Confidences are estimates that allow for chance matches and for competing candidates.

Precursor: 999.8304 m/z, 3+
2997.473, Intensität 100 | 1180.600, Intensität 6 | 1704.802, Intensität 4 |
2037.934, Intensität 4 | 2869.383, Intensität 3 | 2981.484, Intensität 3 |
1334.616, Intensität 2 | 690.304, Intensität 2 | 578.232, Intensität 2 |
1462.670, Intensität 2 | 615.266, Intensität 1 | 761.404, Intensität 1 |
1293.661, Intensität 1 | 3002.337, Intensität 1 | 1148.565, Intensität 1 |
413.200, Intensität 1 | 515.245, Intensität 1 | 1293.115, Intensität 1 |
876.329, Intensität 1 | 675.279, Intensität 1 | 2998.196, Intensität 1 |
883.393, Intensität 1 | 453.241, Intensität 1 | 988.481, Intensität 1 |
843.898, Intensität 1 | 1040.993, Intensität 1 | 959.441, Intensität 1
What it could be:
- KPPMMSIDDAYEVLNLPIGQGLHDESK	toss-up, 60%
- other	toss-up, 40%
Observed mass: 2996.469 Da
Peak labels: [(2997.473, "precursor"), (1180.600, "y(11)"), (1704.802, "b(15)"), (2869.383, "y(26)"), (843.898, "b(15)-18^2+")]

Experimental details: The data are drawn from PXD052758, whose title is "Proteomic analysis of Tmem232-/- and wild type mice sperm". Sample source (organism): Mus musculus. Cleaved with trypsin. Mass spectrometer used: timsTOF Pro. Processing: isotope clusters collapsed and converted to charge 1; other peaks left as measured.